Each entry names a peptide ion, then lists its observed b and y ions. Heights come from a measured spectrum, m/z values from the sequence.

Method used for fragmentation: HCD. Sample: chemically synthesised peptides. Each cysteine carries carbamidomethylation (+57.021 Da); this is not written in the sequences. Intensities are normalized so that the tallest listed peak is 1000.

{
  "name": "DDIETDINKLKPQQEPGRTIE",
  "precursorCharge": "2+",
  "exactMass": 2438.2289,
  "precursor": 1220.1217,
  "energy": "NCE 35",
  "mz": [231.061,261.145,344.145,473.188,574.235,641.841,672.367,689.262,762.431,801.410,802.346,819.452,875.994,916.389,929.469,933.508,984.031,1039.529,1048.553,1057.527,1105.095,1146.595,1154.580,1157.568,1162.608,1282.675,1285.663,1395.759,1523.854],
  "intensity": [30,20,160,150,60,40,410,140,20,70,50,30,110,20,40,40,70,20,40,30,110,20,1000,120,60,210,40,120,20],
  "ann": ["b2","y2","b3","b4","b5","y11++","y6","b6","y13++","y7","b7","y14++","y15++","b8","y8","y16++","y17++","b18++","y18++","y9","y19++","b20++","y10","b10","y20++","y11","b11","y12","y13"]
}

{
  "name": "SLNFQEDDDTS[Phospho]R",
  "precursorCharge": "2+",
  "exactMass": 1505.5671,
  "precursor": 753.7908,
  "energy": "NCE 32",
  "mz": [175.119,201.123,315.166,443.165,462.235,558.192,673.219,788.246,917.288,1045.347,1165.464,1192.415,1306.458],
  "intensity": [350,1000,980,100,360,130,240,310,380,120,160,350,110],
  "ann": ["y1","b2","b3","y3","b4","y4","y5","y6","y7","y8","b10","y9","y10"]
}

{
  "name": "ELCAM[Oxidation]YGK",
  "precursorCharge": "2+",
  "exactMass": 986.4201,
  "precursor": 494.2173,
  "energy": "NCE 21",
  "mz": [147.113,204.134,243.134,367.198,373.154,403.165,429.696,514.233,585.270,745.301,858.385],
  "intensity": [60,260,160,430,980,30,80,420,1000,960,10],
  "ann": ["y1","y2","b2","y3","y6++","b3","y7++","y4","y5","y6","y7"]
}

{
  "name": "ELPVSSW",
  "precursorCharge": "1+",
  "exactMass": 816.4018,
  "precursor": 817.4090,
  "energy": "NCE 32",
  "mz": [205.097,243.134,292.129,340.187,379.161,439.255,478.230,526.287,575.282],
  "intensity": [500,310,180,310,290,40,70,40,1000],
  "ann": ["y1","b2","y2","b3","y3","b4","y4","b5","y5"]
}

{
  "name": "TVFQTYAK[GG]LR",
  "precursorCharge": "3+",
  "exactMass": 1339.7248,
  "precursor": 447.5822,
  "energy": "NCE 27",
  "mz": [175.119,201.123,265.674,288.203,301.193,348.192,382.724,433.248,476.250,497.277,530.341,570.812,577.298,601.378,764.441,865.489,993.548],
  "intensity": [110,370,20,200,50,40,50,20,40,40,430,160,90,850,490,1000,50],
  "ann": ["y1","b2","y3++","y2","y4++","b3","y5++","y6++","b4","y7++","y3","y8++","b5","y4","y5","y6","y7"]
}

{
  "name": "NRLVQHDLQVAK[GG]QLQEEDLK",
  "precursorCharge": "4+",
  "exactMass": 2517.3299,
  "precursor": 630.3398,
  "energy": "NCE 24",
  "mz": [147.113,260.197,374.714,375.224,381.187,432.228,437.729,483.304,488.770,501.759,504.266,506.283,548.969,552.799,586.664,602.333,611.362,622.828,629.350,633.309,636.666,637.852,658.346,672.364,707.880,715.378,753.721,758.921,761.368,771.910,791.415,802.103,822.950,828.452,874.452,879.492,885.965,943.521,954.495,1002.510],
  "intensity": [180,760,150,70,30,340,30,50,210,40,70,150,220,320,250,690,90,110,190,280,50,550,80,70,100,40,1000,190,450,60,100,80,130,150,360,110,130,90,40,150],
  "ann": ["y1","y2","b6++","y3","y6++","b7++","y7++","b4","b8++","y8++","y4","b12+++","b13+++","b9++","b14+++","b10++","b5","y9++","b15+++","y5","y15+++","b11++","y10++","b16+++","y11++","b17+++","b18+++","b12++","y6","y12++","b19+++","y19+++","b13++","y13++","y7","b14++","y14++","b15++","y15++","y8"]
}

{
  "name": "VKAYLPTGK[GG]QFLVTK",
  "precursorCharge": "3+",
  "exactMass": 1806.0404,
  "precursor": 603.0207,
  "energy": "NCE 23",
  "mz": [147.113,228.171,248.160,299.208,336.708,347.229,460.313,462.271,489.293,517.803,536.811,568.327,575.355,600.840,607.381,616.854,672.408,673.396,674.375,730.917,735.440,754.927,773.456,780.451,790.446,830.477,830.975,854.493,977.578,1034.599,1135.647,1232.700],
  "intensity": [60,240,140,40,20,90,40,40,60,120,90,20,240,70,100,830,10,210,60,60,130,130,40,90,1000,20,70,80,20,60,20,90],
  "ann": ["y1","b2","y2","b3","b6++","y3","y4","b4","y7++","y8++","b9++","y9++","b5","b10++","y5","y10++","b6","y11++","b11++","b12++","y6","y12++","b7","b13++","y13++","b8","b14++","y14++","y7","y8","y9","y10"]
}

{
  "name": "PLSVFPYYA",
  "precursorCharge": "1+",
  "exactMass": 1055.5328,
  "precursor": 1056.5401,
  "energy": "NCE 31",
  "mz": [211.144,253.118,298.176,397.245,513.234,544.313,660.303],
  "intensity": [427,653,626,827,1000,640,920],
  "ann": ["b2","y2","b3","b4","y4","b5","y5"]
}

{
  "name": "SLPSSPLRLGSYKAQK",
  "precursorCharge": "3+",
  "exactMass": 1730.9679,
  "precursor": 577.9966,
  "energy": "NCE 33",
  "mz": [147.113,201.123,275.171,346.208,474.303,629.843,630.875,674.391,693.891,717.907,766.433],
  "intensity": [56,225,56,99,14,28,240,366,70,591,1000],
  "ann": ["y1","b2","y2","y3","y4","b12++","y11++","y12++","b13++","y13++","y14++"]
}

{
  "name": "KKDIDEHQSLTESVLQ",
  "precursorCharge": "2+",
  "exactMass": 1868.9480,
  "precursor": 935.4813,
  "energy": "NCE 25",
  "mz": [147.076,260.160,600.335,712.854,756.370,805.905,862.447,871.434],
  "intensity": [200,200,67,67,133,533,1000,67],
  "ann": ["y1","y2","b5","b12++","b13++","b14++","b15++","y15++"]
}

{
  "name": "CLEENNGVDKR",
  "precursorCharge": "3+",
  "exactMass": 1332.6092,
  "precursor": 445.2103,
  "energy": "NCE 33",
  "mz": [152.111,175.119,209.624,259.158,274.122,287.669,303.214,344.690,401.712,403.165,418.241,466.233,517.309,530.755,532.207,574.331,587.297,646.250,688.374,802.417,817.315,931.459],
  "intensity": [34,326,22,22,191,79,1000,79,180,135,427,157,124,360,56,438,101,45,146,146,11,67],
  "ann": ["y2++","y1","y3++","y4++","b2","y5++","y2","y6++","y7++","b3","y3","y8++","y4","y9++","b4","y5","y10++","b5","y6","y7","b7","y8"]
}

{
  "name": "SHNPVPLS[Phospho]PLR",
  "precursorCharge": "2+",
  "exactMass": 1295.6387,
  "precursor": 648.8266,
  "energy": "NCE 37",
  "mz": [175.119,225.098,339.141,385.256,535.262,762.391,958.512],
  "intensity": [170,1000,280,260,30,70,80],
  "ann": ["y1","b2","b3","y3","b5","y6","y8"]
}

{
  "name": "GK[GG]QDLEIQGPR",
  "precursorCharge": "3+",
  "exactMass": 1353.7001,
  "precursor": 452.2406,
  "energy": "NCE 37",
  "mz": [136.589,165.100,175.119,272.130,272.172,285.672,300.167,329.193,393.193,428.225,457.252,542.275,543.252,570.336,656.336,699.378,785.379,812.462,927.489],
  "intensity": [10,20,370,50,130,30,160,770,30,110,1000,50,210,620,130,320,130,30,30],
  "ann": ["y2++","y3++","y1","b4++","y2","y5++","b2","y3","b6++","b3","y4","b9++","b4","y5","b5","y6","b6","y7","y8"]
}

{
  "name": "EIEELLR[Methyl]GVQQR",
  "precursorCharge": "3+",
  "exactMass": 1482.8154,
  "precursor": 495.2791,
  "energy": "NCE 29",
  "mz": [175.119,243.134,303.178,379.225,431.236,435.767,492.309,556.830,587.326,621.352,677.894],
  "intensity": [20,30,10,120,70,250,370,520,60,1000,30],
  "ann": ["y1","b2","y2","y6++","y3","y7++","y8++","y9++","y5","y10++","y11++"]
}